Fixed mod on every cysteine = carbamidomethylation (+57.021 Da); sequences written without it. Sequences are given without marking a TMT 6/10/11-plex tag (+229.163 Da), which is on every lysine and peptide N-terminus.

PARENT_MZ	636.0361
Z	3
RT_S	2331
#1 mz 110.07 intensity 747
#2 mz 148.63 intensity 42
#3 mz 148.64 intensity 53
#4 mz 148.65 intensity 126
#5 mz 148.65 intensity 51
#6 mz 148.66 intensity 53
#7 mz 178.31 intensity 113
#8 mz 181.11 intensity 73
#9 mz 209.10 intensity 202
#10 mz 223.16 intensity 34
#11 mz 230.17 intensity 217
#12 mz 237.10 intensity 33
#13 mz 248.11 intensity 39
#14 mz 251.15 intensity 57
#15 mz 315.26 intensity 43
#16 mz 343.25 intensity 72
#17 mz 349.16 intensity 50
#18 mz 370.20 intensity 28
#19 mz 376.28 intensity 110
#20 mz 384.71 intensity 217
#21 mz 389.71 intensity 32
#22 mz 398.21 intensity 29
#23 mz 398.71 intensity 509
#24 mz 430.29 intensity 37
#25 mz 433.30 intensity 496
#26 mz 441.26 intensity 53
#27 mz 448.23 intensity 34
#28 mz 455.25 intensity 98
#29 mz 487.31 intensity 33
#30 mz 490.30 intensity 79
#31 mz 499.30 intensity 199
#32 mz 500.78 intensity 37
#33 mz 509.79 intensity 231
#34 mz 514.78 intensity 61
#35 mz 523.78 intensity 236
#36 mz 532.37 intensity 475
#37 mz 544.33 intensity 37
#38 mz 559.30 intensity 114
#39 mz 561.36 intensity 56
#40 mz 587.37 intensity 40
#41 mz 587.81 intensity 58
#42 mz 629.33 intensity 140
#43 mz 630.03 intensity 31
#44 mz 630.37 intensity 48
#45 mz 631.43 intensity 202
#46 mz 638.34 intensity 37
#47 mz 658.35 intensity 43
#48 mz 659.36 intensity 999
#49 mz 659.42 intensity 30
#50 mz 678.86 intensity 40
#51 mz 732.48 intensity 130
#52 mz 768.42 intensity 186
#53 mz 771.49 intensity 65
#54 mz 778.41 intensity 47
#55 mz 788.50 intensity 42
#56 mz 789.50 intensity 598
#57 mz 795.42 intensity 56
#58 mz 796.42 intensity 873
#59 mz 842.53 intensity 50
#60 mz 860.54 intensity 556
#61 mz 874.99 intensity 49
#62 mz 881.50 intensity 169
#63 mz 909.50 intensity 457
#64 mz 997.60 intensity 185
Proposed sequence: LSGGDHIHAGTVVGK
Confidence in the match: near certain
Precursor mass error: +1.4 ppm; Explained intensity: 85%; Bonds covered: 14 of 14; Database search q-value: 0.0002; Protein match: Ribulose bisphosphate carboxylase large chain (rbcL, O03042); Protein positions: 320-334; Observed mass: 1905.086 Da
Fragment annotation: b5+ = 659.36, b6+ = 796.42, immonium H = 110.07, y6+ = 789.50, y7+ = 860.54, b6++ = 398.71, y2+ = 433.30, y3+ = 532.37, b7+ = 909.50, b8++ = 523.78, cleaved tag = 230.17, HA internal = 209.10, y4+ = 631.43, y8++ = 499.30, a6+ = 768.42, y8+ = 997.60, a7+ = 881.50, b11-H2O++ = 629.33, y5+ = 732.48, b9++ = 559.30, y1+ = 376.28, b7++ = 455.25, y8-H2O++ = 490.30, HA-CO internal = 181.11, b1+ = 343.25, y6-H2O+ = 771.49, b8-H2O++ = 514.78, b10++ = 587.81, HI internal = 251.15, y7-H2O+ = 842.53, prec-H2O+++ iso1 = 630.37, b6-H2O+ = 778.41, a1+ = 315.26, b12-H2O++ = 678.86, b11++ = 638.34, b2+ = 430.29, b4+ = 544.33, HI-CO internal = 223.16, b3+ = 487.31, b6-H2O++ = 389.71, prec-H2O+++ = 630.03

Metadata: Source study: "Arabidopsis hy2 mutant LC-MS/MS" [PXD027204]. Species: Arabidopsis thaliana. Sample conditions: strain: Col-4; material: seedlings; genotype: wild type; medium: half-strength Murashige and Skoog, 1% sucrose, agar; fraction: 5. Digestion: trypsin. Fragment spectra were generated by HCD and measured on Orbitrap Fusion Lumos.